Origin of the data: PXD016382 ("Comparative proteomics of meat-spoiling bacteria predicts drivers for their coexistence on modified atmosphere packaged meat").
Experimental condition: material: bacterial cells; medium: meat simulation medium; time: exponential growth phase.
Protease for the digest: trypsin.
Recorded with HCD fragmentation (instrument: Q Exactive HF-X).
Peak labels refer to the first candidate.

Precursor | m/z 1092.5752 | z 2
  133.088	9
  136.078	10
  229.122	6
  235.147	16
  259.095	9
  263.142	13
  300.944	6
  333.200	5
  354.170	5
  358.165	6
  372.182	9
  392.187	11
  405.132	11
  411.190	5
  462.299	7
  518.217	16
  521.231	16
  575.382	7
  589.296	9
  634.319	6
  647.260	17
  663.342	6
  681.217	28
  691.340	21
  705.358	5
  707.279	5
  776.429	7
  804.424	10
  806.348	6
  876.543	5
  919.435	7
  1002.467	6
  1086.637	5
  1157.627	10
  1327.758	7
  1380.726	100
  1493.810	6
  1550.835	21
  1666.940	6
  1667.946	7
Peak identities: 462.30: y4, 575.38: y5, 1380.73: y12, 1493.81: y13, 1550.84: y14, 263.14: b2, 392.19: b3, 521.23: b4, 634.32: b5, 691.34: b6, 804.42: b7, 235.15: a2, 663.34: a6, 776.43: a7, 229.12: int(VE), 259.10: int(EE), 354.17: int(EEL-H2O), 358.17: int(VEE), 372.18: int(EEL), 707.28: int(PEYDAM), 136.08: Y immonium
Interpretation: YVEELGLPEYDAMVLTLTK - 0.90
Mods: none; Precursor error: +13.1 ppm; Share of listed intensity explained: 63%; Cleavages seen: 8 of 18; Precursor neutral mass: 2183.136 Da